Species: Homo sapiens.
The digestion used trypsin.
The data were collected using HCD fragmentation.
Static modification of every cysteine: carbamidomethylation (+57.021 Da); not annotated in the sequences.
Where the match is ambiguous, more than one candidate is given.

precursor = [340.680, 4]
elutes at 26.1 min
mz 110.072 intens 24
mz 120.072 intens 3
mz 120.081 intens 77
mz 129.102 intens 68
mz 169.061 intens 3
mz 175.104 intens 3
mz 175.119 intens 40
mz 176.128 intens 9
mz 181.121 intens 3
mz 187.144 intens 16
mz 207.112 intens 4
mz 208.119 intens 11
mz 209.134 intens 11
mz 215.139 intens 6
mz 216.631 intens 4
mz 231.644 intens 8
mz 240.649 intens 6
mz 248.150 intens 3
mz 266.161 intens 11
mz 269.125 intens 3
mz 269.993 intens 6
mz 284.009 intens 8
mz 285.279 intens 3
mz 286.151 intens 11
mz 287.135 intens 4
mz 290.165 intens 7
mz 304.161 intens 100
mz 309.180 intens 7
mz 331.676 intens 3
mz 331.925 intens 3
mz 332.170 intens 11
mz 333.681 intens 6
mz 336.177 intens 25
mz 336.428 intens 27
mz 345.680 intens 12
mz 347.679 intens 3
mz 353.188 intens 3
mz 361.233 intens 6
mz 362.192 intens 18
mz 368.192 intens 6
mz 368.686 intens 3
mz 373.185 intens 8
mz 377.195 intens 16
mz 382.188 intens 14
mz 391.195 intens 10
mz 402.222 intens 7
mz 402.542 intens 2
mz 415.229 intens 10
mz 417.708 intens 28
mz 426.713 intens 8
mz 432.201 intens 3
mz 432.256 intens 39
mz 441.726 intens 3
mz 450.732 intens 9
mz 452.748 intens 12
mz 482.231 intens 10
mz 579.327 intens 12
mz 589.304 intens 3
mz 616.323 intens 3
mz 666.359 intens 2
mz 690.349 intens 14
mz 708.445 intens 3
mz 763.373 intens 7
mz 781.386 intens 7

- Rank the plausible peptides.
  HKLEEGSFKER
Probability correct: 0.99

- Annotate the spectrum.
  [(110.072, "Imm-H"), (120.081, "Imm-F"), (175.119, "y1+"), (181.121, "b3-H2O++"), (208.119, "y3-NH3++"), (216.631, "y3++"), (248.150, "b2-H2O+"), (266.161, "b2+"), (286.151, "y2-H2O+"), (287.135, "y2-NH3+"), (290.165, "y4++"), (304.161, "y2+"), (333.681, "y5++"), (336.177, "p-H2O++++"), (336.428, "p-NH3++++"), (347.679, "b6++"), (353.188, "y6-H2O++"), (361.233, "b3-H2O+"), (362.192, "y6++"), (382.188, "b7-H2O++"), (391.195, "b7++"), (415.229, "y3-NH3+"), (417.708, "y7-H2O++"), (426.713, "y7++"), (432.256, "y3+"), (482.231, "y8-H2O++"), (579.327, "y4+"), (666.359, "y5+"), (763.373, "b7-H2O+"), (781.386, "b7+")]

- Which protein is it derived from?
  Transcription elongation factor A protein-like 1 (TCEAL1, Q15170), residues 95 to 105.

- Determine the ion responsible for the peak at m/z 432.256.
  m/z 432.256 corresponds to y3+, i.e. the last 3 residues (KER), charge 1+.

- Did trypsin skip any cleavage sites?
  2 in total, after K2 and K9.